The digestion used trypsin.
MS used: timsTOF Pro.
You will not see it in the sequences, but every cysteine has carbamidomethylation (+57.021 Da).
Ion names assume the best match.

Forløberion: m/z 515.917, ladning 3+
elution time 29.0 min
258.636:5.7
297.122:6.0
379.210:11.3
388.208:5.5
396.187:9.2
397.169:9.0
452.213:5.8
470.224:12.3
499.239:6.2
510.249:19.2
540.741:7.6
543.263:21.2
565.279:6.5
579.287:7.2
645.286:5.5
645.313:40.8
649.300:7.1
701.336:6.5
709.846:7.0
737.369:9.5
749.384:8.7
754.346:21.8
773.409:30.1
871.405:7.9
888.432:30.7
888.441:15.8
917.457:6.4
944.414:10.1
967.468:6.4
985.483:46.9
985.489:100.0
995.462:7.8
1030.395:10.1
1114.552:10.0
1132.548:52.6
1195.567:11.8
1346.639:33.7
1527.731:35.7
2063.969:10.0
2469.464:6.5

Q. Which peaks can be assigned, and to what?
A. y3 +FGR 379.210, y4++ +H 258.636, y5 +E 645.313, y6 +K 773.409, y7 +D 888.432, y8 +P 985.483, y9 +F 1132.548, y11 +DV 1346.639, y4-NH3 499.239, y7-NH3 871.405, y8-H2O 967.468, y9-H2O 1114.552, b3-H2O 297.122, b4-H2O 396.187, b4-NH3 397.169, b5-H2O 543.263, b11-NH3++ 649.300, precursor-NH3+++ 510.249, int(PDKE) 470.224, int(PDKEHF) 754.346

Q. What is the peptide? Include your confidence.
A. {"QADVFPDKEHFGR": "99%"}

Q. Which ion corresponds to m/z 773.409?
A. The signal at m/z 773.409 is annotated y6: the last 6 residues (KEHFGR), charge 1+.

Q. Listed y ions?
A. y3, y4, y5, y6, y7, y8, y9 and y11.